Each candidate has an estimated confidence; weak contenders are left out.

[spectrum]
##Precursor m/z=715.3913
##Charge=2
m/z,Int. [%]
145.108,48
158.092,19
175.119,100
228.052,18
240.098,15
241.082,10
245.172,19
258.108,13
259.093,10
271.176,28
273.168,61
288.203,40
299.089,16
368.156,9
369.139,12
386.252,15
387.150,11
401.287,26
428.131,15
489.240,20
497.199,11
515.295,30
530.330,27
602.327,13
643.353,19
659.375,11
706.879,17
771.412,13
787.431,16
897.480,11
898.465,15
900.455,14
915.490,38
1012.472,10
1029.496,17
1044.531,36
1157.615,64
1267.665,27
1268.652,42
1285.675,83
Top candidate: (+144.10)-QLEQQEEILR (99%)
Modified residues: an iTRAQ 4-plex tag on the N-terminus
Molecular formula: C58[13C]3H104N17[15N]O21
Share of listed intensity explained: 75%
Backbone bonds with an ion: 9 of 9
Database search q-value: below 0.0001
Organism: Mus musculus
Neutral mass: 1428.768 Da
Order not shown by the fragments: none
Annotated peaks: 145.108 tag ion | 158.092 y1-NH3 | 175.119 y1 | 240.098 internal-EQ-H2O | 241.082 internal-EE-H2O | 245.172 a1 | 258.108 internal-EQ | 259.093 internal-EE | 271.176 y2-NH3 | 273.168 b1 | 288.203 y2 | 369.139 internal-QEE-H2O | 386.252 b2 | 387.150 internal-QEE | 401.287 y3 | 515.295 b3 | 530.330 y4 | 643.353 b4 | 659.375 y5 | 706.879 prec-NH3^2 | 771.412 b5 | 787.431 y6 | 897.480 y7-H2O | 898.465 y7-NH3 | 900.455 b6 | 915.490 y7 | 1012.472 b7-NH3 | 1029.496 b7 | 1044.531 y8 | 1157.615 y9

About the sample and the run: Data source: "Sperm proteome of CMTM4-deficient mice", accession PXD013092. Sample organism: Mus musculus. Experimental condition: material: sperm; itraq mix: Cmtm4 knockout and wild type. Peptides were generated by digestion with trypsin. Instrument used: Q Exactive.